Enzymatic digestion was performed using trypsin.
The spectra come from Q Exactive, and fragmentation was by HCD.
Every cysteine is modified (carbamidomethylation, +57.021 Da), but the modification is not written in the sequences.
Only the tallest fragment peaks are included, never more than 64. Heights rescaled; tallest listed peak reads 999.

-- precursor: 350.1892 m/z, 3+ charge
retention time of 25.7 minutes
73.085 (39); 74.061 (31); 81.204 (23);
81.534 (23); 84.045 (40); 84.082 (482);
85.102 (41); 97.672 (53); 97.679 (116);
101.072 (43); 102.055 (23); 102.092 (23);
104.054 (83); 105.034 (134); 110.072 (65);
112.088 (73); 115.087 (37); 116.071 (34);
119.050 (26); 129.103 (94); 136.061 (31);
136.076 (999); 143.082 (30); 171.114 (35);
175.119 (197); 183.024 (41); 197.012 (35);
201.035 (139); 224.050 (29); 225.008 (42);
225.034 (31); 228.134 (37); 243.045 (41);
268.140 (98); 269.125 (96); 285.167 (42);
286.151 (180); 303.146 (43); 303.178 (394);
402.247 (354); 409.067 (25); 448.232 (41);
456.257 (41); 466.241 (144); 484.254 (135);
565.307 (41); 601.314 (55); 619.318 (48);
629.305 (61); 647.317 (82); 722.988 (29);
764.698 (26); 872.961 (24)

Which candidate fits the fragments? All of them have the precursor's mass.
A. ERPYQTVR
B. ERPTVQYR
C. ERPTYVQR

C
Count the b and y ions that match: 2 for A, 5 for B and 7 for C.

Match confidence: 0.99
Marked peaks: 175.119 y1; 303.178 y2; 402.247 y3; 565.307 y4; 286.151 b2; 484.254 b4; 647.317 b5; 285.167 y2-H2O; 268.140 b2-H2O; 269.125 b2-NH3; 466.241 b4-H2O; 629.305 b5-H2O; 102.055 a1; 456.257 a4; 619.318 a5; 228.134 int. VQ; 74.061 T immonium; 84.045 E-H2O immonium; 101.072 Q immonium; 112.088 R-NH3 immonium; 136.076 Y immonium